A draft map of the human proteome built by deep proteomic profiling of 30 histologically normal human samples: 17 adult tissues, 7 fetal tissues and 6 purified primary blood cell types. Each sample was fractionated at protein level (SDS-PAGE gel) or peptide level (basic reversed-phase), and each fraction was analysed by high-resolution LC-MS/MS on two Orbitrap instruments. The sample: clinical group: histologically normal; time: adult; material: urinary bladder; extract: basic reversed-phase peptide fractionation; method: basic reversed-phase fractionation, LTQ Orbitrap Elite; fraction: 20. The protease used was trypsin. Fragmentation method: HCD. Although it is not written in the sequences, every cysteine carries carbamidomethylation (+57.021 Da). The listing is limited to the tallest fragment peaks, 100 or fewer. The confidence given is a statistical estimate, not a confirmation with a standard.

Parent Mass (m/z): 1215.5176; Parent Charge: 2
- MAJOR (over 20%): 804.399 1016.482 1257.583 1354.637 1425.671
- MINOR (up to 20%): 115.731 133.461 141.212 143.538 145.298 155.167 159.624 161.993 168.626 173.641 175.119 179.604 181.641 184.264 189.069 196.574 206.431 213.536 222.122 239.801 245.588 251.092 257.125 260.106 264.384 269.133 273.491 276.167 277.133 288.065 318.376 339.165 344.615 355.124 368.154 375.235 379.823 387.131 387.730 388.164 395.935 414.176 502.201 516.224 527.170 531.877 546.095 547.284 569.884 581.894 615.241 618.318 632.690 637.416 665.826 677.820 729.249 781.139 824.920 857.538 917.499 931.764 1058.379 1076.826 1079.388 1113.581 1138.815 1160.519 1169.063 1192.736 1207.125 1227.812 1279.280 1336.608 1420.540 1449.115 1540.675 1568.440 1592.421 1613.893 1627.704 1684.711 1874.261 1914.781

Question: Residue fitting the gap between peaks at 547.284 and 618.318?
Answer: The spacing comes out at 71.034. That corresponds to alanine (A), residue mass 71.037.

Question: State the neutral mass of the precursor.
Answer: Taking the proton mass 1.00728 off the m/z and then multiplying by 2 gives 2429.021 Da.

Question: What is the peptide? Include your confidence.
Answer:
1. MGAQQDDGSDAPPGSPDWAGDVTR (very high, 99%)

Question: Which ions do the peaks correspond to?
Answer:
  175.119 y1
  189.069 b2
  257.125 QQ internal
  260.106 b3
  276.167 y2
  339.165 PPGS internal
  375.235 y3
  388.164 b4
  516.224 b5
  547.284 y5
  618.318 y6
  677.820 y13 2+
  729.249 b7-NH3
  804.399 y7
  1016.482 y9
  1058.379 b11-H2O
  1160.519 y11
  1257.583 y12
  1354.637 y13
  1425.671 y14